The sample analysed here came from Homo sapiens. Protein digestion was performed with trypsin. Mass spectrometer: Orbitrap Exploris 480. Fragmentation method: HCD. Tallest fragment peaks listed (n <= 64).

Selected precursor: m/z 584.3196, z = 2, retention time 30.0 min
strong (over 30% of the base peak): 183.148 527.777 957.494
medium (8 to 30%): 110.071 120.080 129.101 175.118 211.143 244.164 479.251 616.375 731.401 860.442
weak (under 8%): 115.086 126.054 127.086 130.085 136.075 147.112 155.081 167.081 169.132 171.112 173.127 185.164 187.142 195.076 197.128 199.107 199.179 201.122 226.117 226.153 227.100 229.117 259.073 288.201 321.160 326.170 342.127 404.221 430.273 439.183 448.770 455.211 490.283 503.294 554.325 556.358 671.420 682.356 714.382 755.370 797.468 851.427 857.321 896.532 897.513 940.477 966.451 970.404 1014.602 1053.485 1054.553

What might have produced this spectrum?
  LPPEDLVQTR (0.99)

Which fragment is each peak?
y1	175.118
a2	183.148
PE-28 internal	199.107
DL-28 internal	201.122
b2	211.143
PE internal	227.100
DL internal	229.117
PED internal	342.127
y3	404.221
PEDL internal	455.211
y8^2+	479.251
y4	503.294
y9^2+	527.777
y5	616.375
y6	731.401
y7	860.442
y8-17	940.477
y8	957.494
y9	1054.553

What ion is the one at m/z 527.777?
The ion observed at m/z 527.777 is y9^2+. It represents the last 9 residues (PPEDLVQTR), charge 2+.

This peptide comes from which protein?
Krueppel-like factor 5 (KLF5, Q13887), residues 80 to 89.